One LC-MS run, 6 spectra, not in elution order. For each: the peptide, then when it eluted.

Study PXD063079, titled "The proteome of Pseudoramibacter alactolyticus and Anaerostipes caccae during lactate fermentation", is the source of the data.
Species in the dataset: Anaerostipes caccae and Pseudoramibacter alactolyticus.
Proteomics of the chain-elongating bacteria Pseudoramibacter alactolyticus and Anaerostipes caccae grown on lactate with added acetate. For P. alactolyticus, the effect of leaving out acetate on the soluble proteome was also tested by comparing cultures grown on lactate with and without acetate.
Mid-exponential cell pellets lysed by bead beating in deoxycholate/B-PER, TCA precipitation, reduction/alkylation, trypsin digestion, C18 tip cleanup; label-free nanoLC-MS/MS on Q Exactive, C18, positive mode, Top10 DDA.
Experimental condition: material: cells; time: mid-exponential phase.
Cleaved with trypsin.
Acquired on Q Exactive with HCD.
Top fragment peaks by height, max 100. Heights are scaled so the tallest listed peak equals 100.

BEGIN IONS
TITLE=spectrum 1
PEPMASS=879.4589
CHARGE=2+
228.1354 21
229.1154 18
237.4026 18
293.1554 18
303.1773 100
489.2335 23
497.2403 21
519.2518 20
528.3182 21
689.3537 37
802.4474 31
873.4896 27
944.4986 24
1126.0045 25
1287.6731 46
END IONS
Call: INATAEDVAAIGITN(+0.98)QR [0.98]
Explained peaks: 303.1773 = y2 | 519.2518 = y4 | 689.3537 = y6 | 802.4474 = y7 | 873.4896 = y8 | 944.4986 = y9 | 1287.6731 = y12 | 228.1354 = b2
Eluted at 33.8 min

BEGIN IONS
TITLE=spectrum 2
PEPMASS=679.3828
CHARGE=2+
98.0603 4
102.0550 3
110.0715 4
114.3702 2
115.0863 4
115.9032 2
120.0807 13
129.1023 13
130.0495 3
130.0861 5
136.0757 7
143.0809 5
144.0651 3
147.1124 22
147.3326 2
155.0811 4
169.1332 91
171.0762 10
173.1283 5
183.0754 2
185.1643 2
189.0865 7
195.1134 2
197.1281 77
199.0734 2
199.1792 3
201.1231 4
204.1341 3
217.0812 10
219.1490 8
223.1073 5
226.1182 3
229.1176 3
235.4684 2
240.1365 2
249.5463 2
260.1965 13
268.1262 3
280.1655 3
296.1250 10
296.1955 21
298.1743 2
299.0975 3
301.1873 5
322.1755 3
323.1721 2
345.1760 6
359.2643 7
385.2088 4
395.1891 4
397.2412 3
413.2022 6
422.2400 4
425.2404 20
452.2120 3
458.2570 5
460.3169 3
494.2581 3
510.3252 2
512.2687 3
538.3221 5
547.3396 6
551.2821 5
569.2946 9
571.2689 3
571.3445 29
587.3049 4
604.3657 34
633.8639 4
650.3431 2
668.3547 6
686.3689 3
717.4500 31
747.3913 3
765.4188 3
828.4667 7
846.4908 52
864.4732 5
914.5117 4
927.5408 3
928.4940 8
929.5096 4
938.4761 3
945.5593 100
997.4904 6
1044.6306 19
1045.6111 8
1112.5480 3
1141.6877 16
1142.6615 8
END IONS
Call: N(+0.98)TPVVELGSTVIK [0.98]
Explained peaks: 147.1124 = y1 | 260.1965 = y2 | 359.2643 = y3 | 460.3169 = y4 | 547.3396 = y5 | 604.3657 = y6 | 717.4500 = y7 | 846.4908 = y8 | 945.5593 = y9 | 1044.6306 = y10 | 1141.6877 = y11 | 571.3445 = y11^2+ | 217.0812 = b2 | 413.2022 = b4 | 512.2687 = b5 | 129.1023 = y1-18 | 130.0861 = y1-17 | 927.5408 = y9-18 | 199.0734 = b2-18 | 296.1250 = b3-18 | 395.1891 = b4-18 | 494.2581 = b5-18 | 189.0865 = a2 | 385.2088 = a4 | 169.1332 = int(PV-28) | 173.1283 = int(TV-28) | 197.1281 = int(PV) | 201.1231 = int(TV) | 229.1176 = int(VE) | 280.1655 = int(TPV-18) | 296.1955 = int(PVV) | 298.1743 = int(TPV) | 345.1760 = int(GSTV) | 397.2412 = int(TPVV) | 425.2404 = int(PVVE) | 538.3221 = int(PVVEL) | 102.0550 = imm(E)
Eluted at 42.0 min

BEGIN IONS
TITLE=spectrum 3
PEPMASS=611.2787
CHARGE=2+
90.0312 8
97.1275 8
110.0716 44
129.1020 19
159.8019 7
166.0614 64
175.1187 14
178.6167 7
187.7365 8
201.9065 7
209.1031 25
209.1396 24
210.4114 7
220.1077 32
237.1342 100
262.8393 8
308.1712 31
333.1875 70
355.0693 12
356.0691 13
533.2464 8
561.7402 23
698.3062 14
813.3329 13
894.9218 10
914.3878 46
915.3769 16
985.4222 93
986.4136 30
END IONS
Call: VHATDYSN(+0.98)ASR [0.98]
Explained peaks: 175.1187 = y1 | 333.1875 = y3 | 698.3062 = y6 | 813.3329 = y7 | 914.3878 = y8 | 985.4222 = y9 | 561.7402 = y10^2+ | 237.1342 = b2 | 308.1712 = b3 | 209.1396 = a2 | 209.1031 = int(HA) | 110.0716 = imm(H)
Eluted at 15.0 min

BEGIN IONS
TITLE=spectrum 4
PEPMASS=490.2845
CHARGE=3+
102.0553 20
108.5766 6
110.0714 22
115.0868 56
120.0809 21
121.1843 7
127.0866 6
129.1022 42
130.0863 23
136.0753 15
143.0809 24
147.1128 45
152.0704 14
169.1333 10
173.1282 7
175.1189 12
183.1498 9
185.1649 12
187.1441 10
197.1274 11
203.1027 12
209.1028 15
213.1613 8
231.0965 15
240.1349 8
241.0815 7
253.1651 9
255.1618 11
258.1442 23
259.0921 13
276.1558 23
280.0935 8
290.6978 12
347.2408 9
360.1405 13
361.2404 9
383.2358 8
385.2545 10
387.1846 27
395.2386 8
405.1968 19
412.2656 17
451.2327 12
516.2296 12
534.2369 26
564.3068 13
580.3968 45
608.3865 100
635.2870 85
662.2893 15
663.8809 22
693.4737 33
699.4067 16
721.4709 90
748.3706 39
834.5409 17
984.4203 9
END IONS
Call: AAIRPVLLTEEEK [0.99]
Explained peaks: 147.1128 = y1 | 276.1558 = y2 | 405.1968 = y3 | 203.1027 = y3^2+ | 534.2369 = y4 | 635.2870 = y5 | 748.3706 = y6 | 663.8809 = y11^2+ | 699.4067 = y12^2+ | 143.0809 = b2 | 412.2656 = b4 | 255.1618 = b5^2+ | 608.3865 = b6 | 721.4709 = b7 | 361.2404 = b7^2+ | 129.1022 = y1-18 | 130.0863 = y1-17 | 258.1442 = y2-18 | 387.1846 = y3-18 | 516.2296 = y4-18 | 395.2386 = b4-17 | 115.0868 = a2 | 693.4737 = a7 | 169.1333 = int(PV-28) | 185.1649 = int(VL-28) | 197.1274 = int(PV) | 213.1613 = int(VL) | 231.0965 = int(TE) | 241.0815 = int(EE-18) | 259.0921 = int(EE) | 360.1405 = int(TEE) | 102.0553 = imm(E)
Eluted at 28.4 min

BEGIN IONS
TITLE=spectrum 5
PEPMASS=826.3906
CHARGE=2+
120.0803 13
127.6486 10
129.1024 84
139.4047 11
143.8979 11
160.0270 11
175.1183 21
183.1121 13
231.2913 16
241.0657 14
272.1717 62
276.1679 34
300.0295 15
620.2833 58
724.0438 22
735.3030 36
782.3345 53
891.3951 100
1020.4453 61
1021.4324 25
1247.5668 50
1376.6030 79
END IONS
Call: FKENLEGVN(+0.98)GEC(+57.02)VR [0.99]
Explained peaks: 175.1183 = y1 | 620.2833 = y5 | 735.3030 = y6 | 891.3951 = y8 | 1020.4453 = y9 | 1247.5668 = y11 | 1376.6030 = y12 | 276.1679 = b2 | 120.0803 = imm(F)
Eluted at 23.0 min

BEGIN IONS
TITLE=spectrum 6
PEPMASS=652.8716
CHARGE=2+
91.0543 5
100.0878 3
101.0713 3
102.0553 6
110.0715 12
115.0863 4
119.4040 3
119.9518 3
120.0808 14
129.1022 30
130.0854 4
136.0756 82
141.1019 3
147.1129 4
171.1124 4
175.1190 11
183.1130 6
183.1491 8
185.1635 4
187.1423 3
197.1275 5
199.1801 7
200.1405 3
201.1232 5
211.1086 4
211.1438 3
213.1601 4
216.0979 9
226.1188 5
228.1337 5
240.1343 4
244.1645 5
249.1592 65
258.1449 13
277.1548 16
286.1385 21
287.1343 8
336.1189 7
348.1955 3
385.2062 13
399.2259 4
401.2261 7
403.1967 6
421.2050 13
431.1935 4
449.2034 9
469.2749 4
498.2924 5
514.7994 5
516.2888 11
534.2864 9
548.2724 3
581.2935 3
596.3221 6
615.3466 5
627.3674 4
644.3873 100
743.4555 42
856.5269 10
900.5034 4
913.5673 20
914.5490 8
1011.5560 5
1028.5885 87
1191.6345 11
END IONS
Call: IYN(+0.98)GIVPFRPK [0.98]
Explained peaks: 147.1129 = y1 | 244.1645 = y2 | 644.3873 = y5 | 743.4555 = y6 | 913.5673 = y8 | 1028.5885 = y9 | 514.7994 = y9^2+ | 1191.6345 = y10 | 596.3221 = y10^2+ | 277.1548 = b2 | 449.2034 = b4 | 129.1022 = y1-18 | 130.0854 = y1-17 | 627.3674 = y5-17 | 1011.5560 = y9-17 | 431.1935 = b4-18 | 249.1592 = a2 | 421.2050 = a4 | 171.1124 = int(GI) | 185.1635 = int(IV-28) | 197.1275 = int(VP) | 213.1601 = int(IV) | 286.1385 = int(N(+0.98)GI) | 336.1189 = int(YN(+0.98)G) | 385.2062 = int(N(+0.98)GIV) | 401.2261 = int(PFR) | 120.0808 = imm(F) | 136.0756 = imm(Y)
Eluted at 31.1 min